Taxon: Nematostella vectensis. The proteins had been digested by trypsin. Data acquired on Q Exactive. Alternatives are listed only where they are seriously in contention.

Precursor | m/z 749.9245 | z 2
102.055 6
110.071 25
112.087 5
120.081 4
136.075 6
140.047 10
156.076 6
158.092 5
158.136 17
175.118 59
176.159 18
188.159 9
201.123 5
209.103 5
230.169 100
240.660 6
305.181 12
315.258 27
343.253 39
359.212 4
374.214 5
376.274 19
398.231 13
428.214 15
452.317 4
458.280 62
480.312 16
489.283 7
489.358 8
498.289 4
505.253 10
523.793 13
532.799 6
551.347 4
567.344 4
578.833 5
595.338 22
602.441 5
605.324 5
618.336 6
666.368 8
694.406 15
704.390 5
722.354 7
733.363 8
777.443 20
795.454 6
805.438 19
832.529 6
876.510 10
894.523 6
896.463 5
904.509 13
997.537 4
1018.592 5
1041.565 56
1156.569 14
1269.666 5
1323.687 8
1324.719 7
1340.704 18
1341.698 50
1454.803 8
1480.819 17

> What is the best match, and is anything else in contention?
1) [TMT6plex]-LDHVTVTSLER	0.99

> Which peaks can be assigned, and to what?
230.169 (intact tag), 458.280 (b2), 175.118 (y1), 1041.565 (y9), 343.253 (b1), 315.258 (a1), 110.071 (Imm-H), 595.338 (b3), 777.443 (b5-H2O), 805.438 (y7), 694.406 (b4), 904.509 (y8), 398.231 (b5++), 876.510 (b6-H2O), 489.283 (b7-H2O++), 1324.719 (b10), 795.454 (b5), 532.799 (b8-H2O++), 894.523 (b6), 102.055 (Imm-E), 158.092 (y1-NH3), 112.087 (Imm-R-NH3), 201.123 (int(VT)), 605.324 (y5), 704.390 (y6), 498.289 (b7++), 567.344 (a3)